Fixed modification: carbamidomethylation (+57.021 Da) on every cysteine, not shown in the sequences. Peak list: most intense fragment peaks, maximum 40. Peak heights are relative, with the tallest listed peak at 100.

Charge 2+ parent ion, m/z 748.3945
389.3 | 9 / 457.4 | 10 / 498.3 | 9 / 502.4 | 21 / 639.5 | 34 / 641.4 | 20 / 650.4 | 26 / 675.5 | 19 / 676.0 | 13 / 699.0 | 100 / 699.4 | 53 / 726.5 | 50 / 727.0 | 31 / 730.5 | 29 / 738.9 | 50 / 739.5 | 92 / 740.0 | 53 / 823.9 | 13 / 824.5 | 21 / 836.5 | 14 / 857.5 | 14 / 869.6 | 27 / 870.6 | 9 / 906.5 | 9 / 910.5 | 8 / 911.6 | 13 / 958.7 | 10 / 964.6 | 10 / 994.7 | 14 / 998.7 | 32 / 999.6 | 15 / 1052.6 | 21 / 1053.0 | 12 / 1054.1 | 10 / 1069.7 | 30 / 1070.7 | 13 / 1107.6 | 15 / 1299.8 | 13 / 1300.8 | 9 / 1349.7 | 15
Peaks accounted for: y3 +LEK = 389.3, y4 +L = 502.4, y5 +H = 639.5, y7 +MV = 869.6, y8 +E = 998.7, y9 +A = 1069.7, y11 +TE = 1299.8, y11^2+ = 650.4, y12^2+ +P = 699.0, b5 = 498.3, b8 +EMV = 857.5, b9 +H = 994.7, b10 +L = 1107.6, b12 +LE = 1349.7, b12^2+ = 675.5, y9-NH3 = 1052.6, y11-H2O^2+ = 641.4, a7 = 730.5, parent-H2O^2+ = 739.5, y7 13C = 870.6, y8 13C = 999.6, y9 13C = 1070.7, y11 13C = 1300.8
Peptide candidates:
1. VPTEAEMVHLLEK	0.99
PTMs: none
Mass error: -0.5 ppm
From protein: 5-methyltetrahydropteroyltriglutamate--homocysteine methyltransferase (metE, A0A1E7YXM6)
Residues: 727-739
Protein's organism: Acidithiobacillus caldus
Neutral mass: 1494.774 Da

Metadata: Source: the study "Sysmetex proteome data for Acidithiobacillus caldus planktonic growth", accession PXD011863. Sample from Acidithiobacillus caldus. Conditions of this sample: material: planktonic cells. Enzyme used for proteolysis: trypsin. The measurements were made on LTQ Orbitrap Elite. Fragments were measured at unit resolution, so match them within 0.5 m/z.